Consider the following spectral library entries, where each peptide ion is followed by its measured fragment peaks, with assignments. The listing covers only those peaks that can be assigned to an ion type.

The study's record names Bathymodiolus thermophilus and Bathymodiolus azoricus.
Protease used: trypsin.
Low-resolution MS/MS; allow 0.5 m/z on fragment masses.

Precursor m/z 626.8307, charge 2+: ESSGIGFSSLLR
288.4 8 y2
343.3 15 b4-H2O
401.5 4 y3
456.3 18 b5-H2O
474.3 17 b5
488.4 8 y4
513.3 13 b6-H2O
514.3 5 b6-H2O isotope
575.3 39 y5
576.4 12 y5 isotope
660.4 6 b7-H2O
722.5 15 y6
723.5 8 y6 isotope
747.3 5 b8-H2O
765.5 4 b8
779.5 100 y7
780.5 37 y7 isotope
892.7 4 y8
947.5 4 b10-H2O
949.7 7 y9
1036.7 5 y10
1060.5 6 b11-H2O
Confidence: almost certain

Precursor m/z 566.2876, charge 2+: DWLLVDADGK
204.2 3 y2
274.2 15 a2
284.2 21 b2-H2O
302.2 58 b2
319.3 5 y3
390.4 6 y4
397.4 3 b3-H2O
415.3 68 b3
416.4 9 b3 isotope
505.3 37 y5
506.4 6 y5 isotope
510.2 3 b4-H2O
528.3 62 b4
529.3 9 b4 isotope
557.3 17 precursor-H2O²⁺
599.4 7 a5
604.3 100 y6
605.3 18 y6 isotope
627.4 28 b5
628.4 11 b5 isotope
699.4 3 y7-H2O
717.4 99 y7
718.5 29 y7 isotope
742.6 3 b6
830.5 81 y8
831.5 29 y8 isotope
985.6 2 b9
Confidence: almost certain

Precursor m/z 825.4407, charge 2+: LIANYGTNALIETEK
488.3 21 y4-H2O
506.2 37 y4
558.3 14 b5-NH3
575.3 18 b5
602.3 10 y5-NH3
619.4 29 y5
676.8 10 y12²⁺
703.6 16 y13-H2O²⁺
712.5 37 y13²⁺
732.4 95 y6
733.5 12 b7
803.5 21 y7
816.5 71 precursor-H2O²⁺
901.4 8 b9-NH3
917.6 22 y8
918.5 14 b9
1014.5 9 b10-NH3
1018.5 15 y9
1019.5 6 y9 isotope
1031.6 9 b10
1075.5 100 y10
1076.6 47 y10 isotope
1127.6 11 b11-NH3
1144.7 19 b11
1145.6 8 b11 isotope
1238.6 30 y11
1239.6 16 y11 isotope
1273.6 6 b12
1352.7 21 y12
1353.7 11 y12 isotope
1423.8 28 y13
1424.8 14 y13 isotope
Confidence: almost certain

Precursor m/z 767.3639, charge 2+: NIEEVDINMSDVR
476.3 25 y4
486.3 18 b4
585.4 18 b5
607.3 16 y5
721.4 65 y6
722.4 30 y6 isotope
758.7 100 precursor-H2O²⁺
813.4 31 b7
814.5 17 b7 isotope
949.5 67 y8
950.5 35 y8 isotope
1048.5 31 y9
1058.5 29 b9
1306.7 30 y11
1307.8 23 y11 isotope
1359.6 17 b12
Confidence: almost certain

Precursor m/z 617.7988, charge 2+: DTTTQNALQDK
262.3 11 y2
300.2 8 b3-H2O
373.4 12 y3-NH3
390.4 17 y3
486.4 18 y4-NH3
500.8 19 y9-H2O²⁺
503.3 22 y4
510.0 44 y9²⁺
574.5 20 y5
609.0 100 precursor-H2O²⁺
688.5 28 y6
732.4 14 b7
816.6 21 y7
828.6 9 b8-NH3
973.6 11 b9
1018.6 11 y9
1019.6 7 y9 isotope
1088.5 10 b10
Confidence: almost certain